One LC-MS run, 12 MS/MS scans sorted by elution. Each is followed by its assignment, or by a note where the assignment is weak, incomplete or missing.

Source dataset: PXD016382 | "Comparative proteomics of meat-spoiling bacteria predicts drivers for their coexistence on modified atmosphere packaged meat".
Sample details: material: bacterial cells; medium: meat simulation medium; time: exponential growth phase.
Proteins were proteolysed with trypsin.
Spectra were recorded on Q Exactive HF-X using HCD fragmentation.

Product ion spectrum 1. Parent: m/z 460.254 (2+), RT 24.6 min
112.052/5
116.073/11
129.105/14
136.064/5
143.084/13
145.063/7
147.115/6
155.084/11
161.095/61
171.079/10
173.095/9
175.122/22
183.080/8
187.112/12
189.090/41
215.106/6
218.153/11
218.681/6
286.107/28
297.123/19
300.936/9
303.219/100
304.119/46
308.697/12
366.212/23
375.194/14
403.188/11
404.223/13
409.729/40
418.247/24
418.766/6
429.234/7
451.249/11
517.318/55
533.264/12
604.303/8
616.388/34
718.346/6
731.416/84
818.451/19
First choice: TSDVVDKR
Certainty: 99%
Calculated mass: 918.4771 Da
Matched intensity: 78%
Precursor neutral mass: 918.493 Da
Peptide ends: one end was not made by the enzyme
Annotated peaks:
y1 175.122
y2 303.219
y3 418.247
y4 517.318
y5 616.388
y5^2 308.697
y6 731.416
y6^2 366.212
y7 818.451
y7^2 409.729
b2 189.090
b3 304.119
b4 403.188
b2-H2O 171.079
b3-H2O 286.107
a2 161.095
a4 375.194
precursor-H2O^2 451.249
internal DV-CO 187.112
internal DV 215.106

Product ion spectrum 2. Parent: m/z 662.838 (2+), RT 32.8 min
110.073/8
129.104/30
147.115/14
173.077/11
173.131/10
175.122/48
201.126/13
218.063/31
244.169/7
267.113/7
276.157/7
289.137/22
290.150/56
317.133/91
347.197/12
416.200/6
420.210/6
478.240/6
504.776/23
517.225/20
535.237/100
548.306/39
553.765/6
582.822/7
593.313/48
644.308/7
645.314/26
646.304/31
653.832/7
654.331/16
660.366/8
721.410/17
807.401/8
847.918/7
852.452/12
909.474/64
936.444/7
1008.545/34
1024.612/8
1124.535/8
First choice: C[+57.0215]GVVGMKPTYGR
Certainty: 99%
Calculated mass: 1323.6428 Da
Matched intensity: 48%
Precursor neutral mass: 1323.661 Da
Peptide ends: one end was not made by the enzyme
Annotated peaks:
y1 175.122
y5 593.313
y6 721.410
y7 852.452
y8 909.474
y9 1008.545
y9^2 504.776
y11^2 582.822
b2 218.063
b3 317.133
b4 416.200
a3 289.137
precursor-H2O^2 653.832
precursor-NH3^2 654.331

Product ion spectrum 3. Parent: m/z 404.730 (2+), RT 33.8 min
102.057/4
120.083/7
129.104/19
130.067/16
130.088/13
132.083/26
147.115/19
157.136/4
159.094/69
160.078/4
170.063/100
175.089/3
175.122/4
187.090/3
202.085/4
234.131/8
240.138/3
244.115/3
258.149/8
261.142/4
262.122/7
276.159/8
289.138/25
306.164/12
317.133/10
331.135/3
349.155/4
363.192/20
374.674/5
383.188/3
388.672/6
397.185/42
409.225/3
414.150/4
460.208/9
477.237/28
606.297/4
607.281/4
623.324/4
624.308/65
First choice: IAVDAYR at M+1
Certainty: 20%
Other candidates: LAVDYAR at M+1 (5%)
Precursor neutral mass: 807.445 Da (M+1 peak)
Annotated peaks (first sequence):
y1 175.122
y3 409.225
y5 623.324
y5-NH3 606.297
a2 157.136

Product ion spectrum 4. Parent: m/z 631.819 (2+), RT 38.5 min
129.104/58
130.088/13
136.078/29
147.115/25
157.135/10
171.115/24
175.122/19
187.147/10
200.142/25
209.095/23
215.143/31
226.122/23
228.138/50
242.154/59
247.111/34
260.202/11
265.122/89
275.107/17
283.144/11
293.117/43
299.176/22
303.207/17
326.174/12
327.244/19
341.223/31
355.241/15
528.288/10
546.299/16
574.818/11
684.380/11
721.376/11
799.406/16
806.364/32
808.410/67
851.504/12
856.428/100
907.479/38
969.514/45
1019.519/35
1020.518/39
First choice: EITISAEGADEK
Certainty: 40%
Precursor neutral mass: 1261.623 Da
Annotated peaks:
y1 147.115
y8 806.364
y1-NH3 130.088
b3-H2O 326.174
a2 215.143

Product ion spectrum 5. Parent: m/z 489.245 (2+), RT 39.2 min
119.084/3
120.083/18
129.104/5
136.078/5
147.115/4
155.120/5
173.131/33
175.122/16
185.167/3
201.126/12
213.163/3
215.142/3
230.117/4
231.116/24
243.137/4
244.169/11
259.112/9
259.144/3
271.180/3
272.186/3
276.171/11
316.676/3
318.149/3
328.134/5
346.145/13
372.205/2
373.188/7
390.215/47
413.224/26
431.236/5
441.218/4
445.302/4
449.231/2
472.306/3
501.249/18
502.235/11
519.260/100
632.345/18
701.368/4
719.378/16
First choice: [-18.0106]-EFSLENTR
Certainty: 75%
Precursor neutral mass: 976.475 Da
Annotated peaks:
y1 175.122
y2 276.171
y3 390.215
y4 519.260
y5 632.345
y5^2 316.676
y6 719.378
b2 259.112
b3 346.145
y2-NH3 259.144
y3-H2O 372.205
y3-NH3 373.188
y4-H2O 501.249
y4-NH3 502.235
y6-H2O 701.368
b3-H2O 328.134
b4-H2O 441.218
a2 231.116
a3 318.149
internal SL-CO 173.131
internal SL 201.126
internal LE-CO 215.142
internal LE 243.137
F immonium 120.083

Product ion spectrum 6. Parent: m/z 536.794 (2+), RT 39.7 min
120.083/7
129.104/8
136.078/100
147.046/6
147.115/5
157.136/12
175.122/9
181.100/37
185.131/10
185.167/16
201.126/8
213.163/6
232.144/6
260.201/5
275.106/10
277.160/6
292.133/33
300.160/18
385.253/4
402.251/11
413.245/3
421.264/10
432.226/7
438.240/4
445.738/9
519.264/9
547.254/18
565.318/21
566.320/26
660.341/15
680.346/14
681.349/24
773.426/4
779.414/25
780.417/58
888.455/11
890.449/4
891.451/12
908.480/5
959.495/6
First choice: IADILN[+0.9840]GNNK
Certainty: 98%
Calculated mass: 1071.5560 Da
Matched intensity: 24%
Precursor neutral mass: 1071.573 Da
Annotated peaks:
y1 147.115
y4 432.226
y5 547.254
y6 660.341
y7 773.426
y8 888.455
y9 959.495
b2 185.131
b3 300.160
b4 413.245
y1-H2O 129.104
b7-NH3 681.349
a2 157.136
a4 385.253

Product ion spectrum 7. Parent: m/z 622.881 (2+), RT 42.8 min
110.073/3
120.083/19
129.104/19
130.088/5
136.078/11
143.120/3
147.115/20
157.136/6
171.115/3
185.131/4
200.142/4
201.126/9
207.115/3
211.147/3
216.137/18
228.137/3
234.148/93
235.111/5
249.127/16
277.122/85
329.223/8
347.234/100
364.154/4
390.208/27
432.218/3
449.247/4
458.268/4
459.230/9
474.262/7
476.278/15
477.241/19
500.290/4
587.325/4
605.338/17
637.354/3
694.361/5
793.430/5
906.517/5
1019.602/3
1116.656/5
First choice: KPLLVAADVYR
Certainty: 95%
Calculated mass: 1243.7289 Da
Matched intensity: 6%
Precursor neutral mass: 1243.747 Da
Annotated peaks:
y6 694.361
y7 793.430
y8 906.517
y9 1019.602
y10 1116.656
Y immonium 136.078

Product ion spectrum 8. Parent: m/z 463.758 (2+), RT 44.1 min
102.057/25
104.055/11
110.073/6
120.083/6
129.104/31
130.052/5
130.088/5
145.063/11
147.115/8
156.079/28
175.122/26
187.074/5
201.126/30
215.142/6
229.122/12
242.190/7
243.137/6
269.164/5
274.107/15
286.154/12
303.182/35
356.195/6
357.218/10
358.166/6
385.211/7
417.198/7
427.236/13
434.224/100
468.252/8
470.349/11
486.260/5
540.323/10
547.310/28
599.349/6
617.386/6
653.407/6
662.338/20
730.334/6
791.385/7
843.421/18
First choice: SGELLASIH
Certainty: 99%
Calculated mass: 925.4869 Da
Matched intensity: 22%
Precursor neutral mass: 925.501 Da
Peptide ends: one end was not made by the enzyme
Annotated peaks:
y1 156.079
y2 269.164
y3 356.195
y4 427.236
y5 540.323
y6 653.407
b2 145.063
b3 274.107
E immonium 102.057
H immonium 110.073

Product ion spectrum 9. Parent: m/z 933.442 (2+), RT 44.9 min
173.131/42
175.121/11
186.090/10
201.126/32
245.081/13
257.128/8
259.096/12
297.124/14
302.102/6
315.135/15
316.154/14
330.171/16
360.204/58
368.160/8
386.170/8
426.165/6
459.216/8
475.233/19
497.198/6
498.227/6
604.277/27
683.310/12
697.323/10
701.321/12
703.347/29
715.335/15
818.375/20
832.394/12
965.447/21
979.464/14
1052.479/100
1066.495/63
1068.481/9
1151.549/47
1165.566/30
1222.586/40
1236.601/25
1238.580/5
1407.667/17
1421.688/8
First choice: unknown
Precursor neutral mass: 1864.869 Da

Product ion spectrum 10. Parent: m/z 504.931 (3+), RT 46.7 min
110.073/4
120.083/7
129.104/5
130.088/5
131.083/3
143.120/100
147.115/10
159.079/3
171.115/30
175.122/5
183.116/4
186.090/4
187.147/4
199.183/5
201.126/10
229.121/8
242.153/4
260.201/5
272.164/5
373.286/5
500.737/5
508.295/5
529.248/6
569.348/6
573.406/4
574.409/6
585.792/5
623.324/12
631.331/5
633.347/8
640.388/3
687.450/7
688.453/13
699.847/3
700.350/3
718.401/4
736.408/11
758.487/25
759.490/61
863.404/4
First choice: LDILGHDDPTM[+15.9949]IR at M+1
Certainty: 90%
Calculated mass: 1510.7450 Da
Matched intensity: 15%
Precursor neutral mass: 1511.771 Da (M+1 peak)
Annotated peaks:
y1 175.122
y5 633.347
y7 863.404
y8^2 500.737
y9^2 529.248
y10^2 585.792
y12^2 699.847
b2 229.121
y5-CH4SO 569.348
a2 201.126
H immonium 110.073
y12^2 isotope 700.350

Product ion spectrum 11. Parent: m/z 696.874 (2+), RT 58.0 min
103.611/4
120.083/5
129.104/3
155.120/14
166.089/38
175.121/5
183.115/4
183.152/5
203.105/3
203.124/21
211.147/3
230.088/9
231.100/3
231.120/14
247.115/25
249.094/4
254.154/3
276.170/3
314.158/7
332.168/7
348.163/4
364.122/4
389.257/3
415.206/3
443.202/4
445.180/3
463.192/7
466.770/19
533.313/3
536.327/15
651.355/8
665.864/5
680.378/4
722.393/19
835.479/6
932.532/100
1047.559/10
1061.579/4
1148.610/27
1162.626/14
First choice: no peptide assigned
Precursor neutral mass: 1391.733 Da

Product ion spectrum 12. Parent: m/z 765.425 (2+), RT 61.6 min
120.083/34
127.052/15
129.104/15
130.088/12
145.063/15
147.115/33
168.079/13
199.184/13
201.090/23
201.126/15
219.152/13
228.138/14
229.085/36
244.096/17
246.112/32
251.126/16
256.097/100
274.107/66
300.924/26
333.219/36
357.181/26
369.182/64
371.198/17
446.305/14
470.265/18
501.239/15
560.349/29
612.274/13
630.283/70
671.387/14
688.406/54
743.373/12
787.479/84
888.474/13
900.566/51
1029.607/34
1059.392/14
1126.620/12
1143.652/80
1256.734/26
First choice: [+57.0215]-DTLNEIVQNLSVK
Certainty: 75%
Precursor neutral mass: 1528.835 Da
Annotated peaks:
y1 147.115
y3 333.219
y4 446.305
y5 560.349
y6 688.406
y7 787.479
y8 900.566
y9 1029.607
y10 1143.652
y11 1256.734
b2 274.107
b4 501.239
b5 630.283
b6 743.373
y1-H2O 129.104
y1-NH3 130.088
y6-NH3 671.387
y10-NH3 1126.620
b2-H2O 256.097
b3-H2O 369.182
b5-H2O 612.274
a1 145.063
a2 246.112
internal LS 201.126
internal LN 228.138
internal NE 244.096
internal LNE 357.181
internal LNEI 470.265